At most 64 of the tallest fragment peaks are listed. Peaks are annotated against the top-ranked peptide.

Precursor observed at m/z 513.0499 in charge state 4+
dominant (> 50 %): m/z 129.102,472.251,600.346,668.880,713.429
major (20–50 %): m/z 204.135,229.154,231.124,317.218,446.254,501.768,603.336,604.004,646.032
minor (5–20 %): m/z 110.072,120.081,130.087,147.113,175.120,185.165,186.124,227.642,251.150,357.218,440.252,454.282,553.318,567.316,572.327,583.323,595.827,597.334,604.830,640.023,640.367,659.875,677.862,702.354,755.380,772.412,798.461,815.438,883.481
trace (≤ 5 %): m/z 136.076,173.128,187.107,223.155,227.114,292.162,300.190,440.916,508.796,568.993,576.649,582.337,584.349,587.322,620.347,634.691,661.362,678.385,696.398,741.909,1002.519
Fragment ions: 147.113 = y_1, 204.135 = y_2, 317.218 = y_3, 454.282 = y_4, 227.642 = y_4++, 620.347 = y_10++, 668.880 = y_11++, 446.254 = y_11+++, 603.336 = y_15+++, 646.032 = y_16+++, 713.429 = b_6, 357.218 = b_6++, 798.461 = b_13++, 129.102 = y_1-H2O, 130.087 = y_1-NH3, 186.124 = y_2-H2O, 187.107 = y_2-NH3, 300.190 = y_3-NH3, 659.875 = y_11-H2O++, 696.398 = b_6-NH3, 508.796 = parent-NH3++++, 472.251 = internal-SRLD, 755.380 = internal-PLREMQ, 110.072 = immonium H
Call: IKSRLDPLREMQKHLGK (0.98)
Modifications: none; Share of listed intensity explained: 54%; Cleavages seen: 8 of 16; Protein: Leukocyte receptor cluster member 1 (LENG1, Q96BZ8); Position in protein: 150-166; Protein's organism: Homo sapiens; Measured neutral mass: 2048.170 Da

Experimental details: Sample: Homo sapiens. The proteins had been digested by trypsin. Precursors were fragmented using HCD.